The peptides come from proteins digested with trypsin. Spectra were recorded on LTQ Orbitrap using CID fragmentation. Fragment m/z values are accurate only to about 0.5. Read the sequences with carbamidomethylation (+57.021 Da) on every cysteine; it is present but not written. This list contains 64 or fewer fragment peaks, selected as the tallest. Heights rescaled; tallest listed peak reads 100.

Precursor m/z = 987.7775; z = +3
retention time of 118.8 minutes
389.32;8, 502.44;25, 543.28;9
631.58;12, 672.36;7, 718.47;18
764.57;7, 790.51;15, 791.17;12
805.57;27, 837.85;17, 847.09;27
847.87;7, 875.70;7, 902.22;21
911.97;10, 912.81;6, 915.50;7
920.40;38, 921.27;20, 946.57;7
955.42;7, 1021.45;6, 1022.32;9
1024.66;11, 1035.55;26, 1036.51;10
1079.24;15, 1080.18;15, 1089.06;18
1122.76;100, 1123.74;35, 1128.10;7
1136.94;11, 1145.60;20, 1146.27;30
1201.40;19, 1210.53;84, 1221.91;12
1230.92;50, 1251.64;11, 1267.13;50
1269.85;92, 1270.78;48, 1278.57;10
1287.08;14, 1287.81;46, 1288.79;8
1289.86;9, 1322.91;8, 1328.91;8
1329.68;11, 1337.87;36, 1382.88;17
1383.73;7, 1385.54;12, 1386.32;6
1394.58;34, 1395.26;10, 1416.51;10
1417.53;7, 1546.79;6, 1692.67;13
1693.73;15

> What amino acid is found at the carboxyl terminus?
R (arginine).

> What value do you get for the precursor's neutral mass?
2960.311 Da, where the mass equals 3 times (m/z − 1.00728).

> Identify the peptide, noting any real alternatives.
DGEQIENEEDEKYLFSDDSSELTIR (prob. 99%)

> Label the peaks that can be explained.
389.32 → y3
502.44 → y4
543.28 → b5
631.58 → y5
672.36 → b6
718.47 → y6
790.51 → b13++
805.57 → y7
837.85 → y14++ or b14-H2O++
847.09 → b14++
902.22 → y15++
915.50 → b8
920.40 → y8 or b15++
1021.45 → b17++
1035.55 → y9
1036.51 → y9 M+1
1079.24 → b18++
1122.76 → y10 or b19++
1145.60 → y19++
1210.53 → y20++
1230.92 → b21++
1251.64 → y11-H2O
1269.85 → y11
1270.78 → y11 M+1
1287.08 → b22++
1328.91 → b23-H2O++
1337.87 → b23++
1382.88 → y12
1383.73 → y12 M+1
1394.58 → b24++
1395.26 → y23++
1416.51 → b12
1417.53 → b12 M+1
1692.67 → b14
1693.73 → b14 M+1

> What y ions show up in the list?
y3, y4, y5, y6, y7, y9, y11, y12, y15, y19, y20 and y23.

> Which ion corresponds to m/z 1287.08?
Peak m/z 1287.08 -> b22++: the first 22 residues (DGEQIENEEDEKYLFSDDSSEL), charge 2+.

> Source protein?
Neural cell adhesion molecule 1 (NCAM1, P31836), residues 250 to 274.